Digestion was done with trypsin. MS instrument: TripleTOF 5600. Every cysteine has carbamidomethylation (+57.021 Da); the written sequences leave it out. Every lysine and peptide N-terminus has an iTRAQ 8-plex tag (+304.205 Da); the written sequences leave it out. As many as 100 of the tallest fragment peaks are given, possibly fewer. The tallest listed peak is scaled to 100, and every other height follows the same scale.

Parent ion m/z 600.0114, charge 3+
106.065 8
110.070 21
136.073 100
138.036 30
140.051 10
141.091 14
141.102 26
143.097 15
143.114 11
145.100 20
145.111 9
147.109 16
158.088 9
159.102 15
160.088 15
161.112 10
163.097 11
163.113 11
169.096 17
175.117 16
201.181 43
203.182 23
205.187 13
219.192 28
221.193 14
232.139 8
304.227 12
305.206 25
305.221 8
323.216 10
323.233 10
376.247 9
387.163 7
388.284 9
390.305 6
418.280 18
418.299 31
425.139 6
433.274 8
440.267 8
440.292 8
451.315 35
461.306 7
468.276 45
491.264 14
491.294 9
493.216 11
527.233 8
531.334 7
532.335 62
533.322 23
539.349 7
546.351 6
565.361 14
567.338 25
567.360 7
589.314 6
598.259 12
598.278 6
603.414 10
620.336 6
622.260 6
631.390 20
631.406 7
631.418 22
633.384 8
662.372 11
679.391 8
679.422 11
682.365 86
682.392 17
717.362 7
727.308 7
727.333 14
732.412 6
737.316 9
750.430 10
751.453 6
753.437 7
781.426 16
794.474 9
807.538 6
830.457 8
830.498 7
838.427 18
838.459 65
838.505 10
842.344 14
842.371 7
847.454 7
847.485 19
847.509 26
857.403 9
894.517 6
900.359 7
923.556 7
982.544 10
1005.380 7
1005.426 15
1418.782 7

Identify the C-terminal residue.
K = lysine.

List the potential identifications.
YVDVGIPANNK (firm)

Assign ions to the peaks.
451.315 y1
565.361 y2
679.391 y3
750.430 y4
847.485 y5
468.276 b1
567.338 b2
682.365 b3
781.426 b4
838.459 b5
662.372 y3-NH3
830.457 y5-NH3
539.349 a2
753.437 a4
136.073 immonium Y